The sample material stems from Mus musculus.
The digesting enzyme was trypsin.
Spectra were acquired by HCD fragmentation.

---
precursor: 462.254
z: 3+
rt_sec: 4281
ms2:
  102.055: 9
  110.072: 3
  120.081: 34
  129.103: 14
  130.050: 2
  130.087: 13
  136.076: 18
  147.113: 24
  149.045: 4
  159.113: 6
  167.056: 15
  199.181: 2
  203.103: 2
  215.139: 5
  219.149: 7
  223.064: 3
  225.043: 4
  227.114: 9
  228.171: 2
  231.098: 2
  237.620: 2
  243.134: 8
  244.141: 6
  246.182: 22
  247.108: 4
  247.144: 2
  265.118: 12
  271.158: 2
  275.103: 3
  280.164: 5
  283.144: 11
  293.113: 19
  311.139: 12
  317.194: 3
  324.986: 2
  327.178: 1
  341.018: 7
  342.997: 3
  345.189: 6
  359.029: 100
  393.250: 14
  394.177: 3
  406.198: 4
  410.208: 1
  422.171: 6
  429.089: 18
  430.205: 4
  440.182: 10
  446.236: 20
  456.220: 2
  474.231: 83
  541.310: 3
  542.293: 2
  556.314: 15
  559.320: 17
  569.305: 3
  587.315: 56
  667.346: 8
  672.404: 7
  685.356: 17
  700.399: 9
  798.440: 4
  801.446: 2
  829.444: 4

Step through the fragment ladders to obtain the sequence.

Neutral mass 1383.740 Da (precursor m/z 462.254, 3+).

Here is the y series, read from the C-terminus and starting from water plus a proton (19.018):
y1 147.113: +128.095 = K
y2 246.182: +99.069 = V
y3 393.250: +147.068 = F
y4 556.314: +163.064 = Y
y5 685.356: +129.042 = E
y6 798.440: +113.084 = L/I
From the final y ion to the full peptide (MH+): 586.31 = residues left unassigned

The b ladder begins at 1.007 (a proton) and is read from the N-terminus:
b2 244.141: +243.134 = perhaps D + K, or R + S (order unknown)
b3 345.189: +101.048 = T
b4 474.231: +129.042 = E
b5 587.315: +113.084 = L/I
b6 700.399: +113.084 = L/I
b7 829.444: +129.045 = E

That gives [gap 243.134]TELLEYFVK; these steps do not settle the rest. L = Leu or Ile.

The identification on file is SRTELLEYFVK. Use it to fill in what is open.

SR accounts for the 243.134 gap (calc. 243.133).
Calculated mass 1383.740 Da; observed 1383.740 Da.

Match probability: 99%
Annotation:
* 147.113 = y1
* 246.182 = y2
* 393.250 = y3
* 556.314 = y4
* 685.356 = y5
* 798.440 = y6
* 244.141 = b2
* 345.189 = b3
* 474.231 = b4
* 237.620 = b4(2+)
* 587.315 = b5
* 700.399 = b6
* 829.444 = b7
* 129.103 = y1-H2O
* 130.087 = y1-NH3
* 228.171 = y2-H2O
* 667.346 = y5-H2O
* 227.114 = b2-NH3
* 327.178 = b3-H2O
* 456.220 = b4-H2O
* 569.305 = b5-H2O
* 317.194 = a3
* 446.236 = a4
* 559.320 = a5
* 672.404 = a6
* 801.446 = a7
* 203.103 = internal TE-CO
* 215.139 = internal EL-CO
* 219.149 = internal FV-CO
* 231.098 = internal TE
* 243.134 = internal EL
* 247.144 = internal FV
* 265.118 = internal EY-CO
* 275.103 = internal EY-H2O
* 283.144 = internal YF-CO
* 293.113 = internal EY
* 311.139 = internal YF
* 406.198 = internal LEY
* 410.208 = internal YFV
* 422.171 = internal EYF-H2O
* 440.182 = internal EYF
* 102.055 = immonium E
* 120.081 = immonium F
* 136.076 = immonium Y